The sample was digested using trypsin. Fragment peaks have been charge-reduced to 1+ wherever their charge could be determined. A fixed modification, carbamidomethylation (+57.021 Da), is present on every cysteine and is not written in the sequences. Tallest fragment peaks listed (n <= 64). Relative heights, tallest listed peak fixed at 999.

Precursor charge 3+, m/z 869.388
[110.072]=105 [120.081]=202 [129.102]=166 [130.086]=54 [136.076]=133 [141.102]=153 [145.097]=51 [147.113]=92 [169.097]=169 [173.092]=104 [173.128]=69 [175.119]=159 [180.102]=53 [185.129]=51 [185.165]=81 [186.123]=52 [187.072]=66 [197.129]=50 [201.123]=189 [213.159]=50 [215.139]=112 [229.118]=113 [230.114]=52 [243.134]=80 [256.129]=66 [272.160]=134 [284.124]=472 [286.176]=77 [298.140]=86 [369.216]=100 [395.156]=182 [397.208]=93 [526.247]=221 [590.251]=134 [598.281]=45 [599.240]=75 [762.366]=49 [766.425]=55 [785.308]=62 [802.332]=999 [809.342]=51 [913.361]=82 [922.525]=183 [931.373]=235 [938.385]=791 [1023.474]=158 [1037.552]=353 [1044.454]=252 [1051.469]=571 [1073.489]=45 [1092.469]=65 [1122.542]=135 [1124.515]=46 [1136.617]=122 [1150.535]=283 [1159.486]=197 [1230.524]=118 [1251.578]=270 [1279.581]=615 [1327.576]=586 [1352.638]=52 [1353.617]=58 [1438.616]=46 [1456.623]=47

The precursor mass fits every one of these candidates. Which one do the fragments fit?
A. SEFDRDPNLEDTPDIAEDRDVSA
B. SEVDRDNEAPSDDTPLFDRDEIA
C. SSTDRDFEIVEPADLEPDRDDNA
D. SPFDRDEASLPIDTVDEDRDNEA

The answer is C, SSTDRDFEIVEPADLEPDRDDNA.

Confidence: very high
Assignments: imm(F) = 120.081; int(PA-CO) = 141.102; int(PA) = 169.097; int(IV-CO) = 185.165; y_2-NH3 = 187.072; int(VE-CO) = 201.123; int(IV) = 213.159; int(EI-CO) = 215.139; int(VE) = 229.118; int(EI) = 243.134; int(PAD) = 284.124; int(EPA) = 298.140; int(VEPA) = 397.208; int(PADLE) = 526.247; y_5 = 590.251; int(PDRDD) = 599.240; y_7-NH3 = 785.308; y_7 = 802.332; b_7 = 809.342; y_8-H2O = 913.361; y_8 = 931.373; b_8 = 938.385; a_9 = 1023.474; y_9 = 1044.454; b_9 = 1051.469; a_10 = 1122.542; b_10 = 1150.535; y_10 = 1159.486; y_11 = 1230.524; a_11 = 1251.578; b_11 = 1279.581; y_12 = 1327.576; y_13-H2O = 1438.616; y_13 = 1456.623